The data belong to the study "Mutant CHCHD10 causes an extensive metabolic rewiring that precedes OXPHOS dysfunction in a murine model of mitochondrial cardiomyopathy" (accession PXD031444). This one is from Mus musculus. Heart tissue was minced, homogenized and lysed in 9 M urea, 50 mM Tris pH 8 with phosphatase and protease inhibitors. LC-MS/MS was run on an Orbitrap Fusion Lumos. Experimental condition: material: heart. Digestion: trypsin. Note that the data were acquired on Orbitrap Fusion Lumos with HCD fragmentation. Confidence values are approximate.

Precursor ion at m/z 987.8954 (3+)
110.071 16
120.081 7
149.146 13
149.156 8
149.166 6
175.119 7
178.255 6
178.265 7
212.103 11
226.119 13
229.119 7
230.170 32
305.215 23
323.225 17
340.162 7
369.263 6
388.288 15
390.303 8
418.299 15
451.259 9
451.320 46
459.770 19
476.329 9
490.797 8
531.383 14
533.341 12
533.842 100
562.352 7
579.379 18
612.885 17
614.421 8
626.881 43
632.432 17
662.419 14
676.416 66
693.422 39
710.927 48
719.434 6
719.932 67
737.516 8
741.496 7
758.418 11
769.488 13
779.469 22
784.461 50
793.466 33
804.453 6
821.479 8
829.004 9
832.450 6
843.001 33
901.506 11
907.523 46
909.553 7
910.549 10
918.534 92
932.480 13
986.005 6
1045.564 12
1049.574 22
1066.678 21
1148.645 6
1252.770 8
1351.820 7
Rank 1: (+304.21)-K(+304.21)TIDWVSFVEVMPQNQK(+304.21) (secure)
Formula: C117[13C]21H220N26[15N]6O36S
Cleavages seen: 15 of 16
Taxon: Mus musculus
Observed mass: 2960.664 Da
Peptide ends: one end was not made by the enzyme
Order taken from the database: T2-I3
Assigned peaks:
immonium F	120.08
internal-PQ	226.12
internal-ID	229.12
intact tag	305.22
internal-PQN	340.16
b1²⁺	369.26
y5-NH3²⁺	451.26
y1	451.32
y5²⁺	459.77
b3²⁺	476.33
b4²⁺	533.84
y2-NH3	562.35
y2	579.38
b5²⁺	626.88
b6²⁺	676.42
y3	693.42
b7-H2O²⁺	710.93
b7²⁺	719.93
b1	737.52
b8-H2O²⁺	784.46
b8²⁺	793.47
y4-NH3	804.45
y4	821.48
b9²⁺	843.00
y5-NH3	901.51
b10²⁺	907.52
y5	918.53
y6	1049.57
b4	1066.68
y7	1148.65
b6	1351.82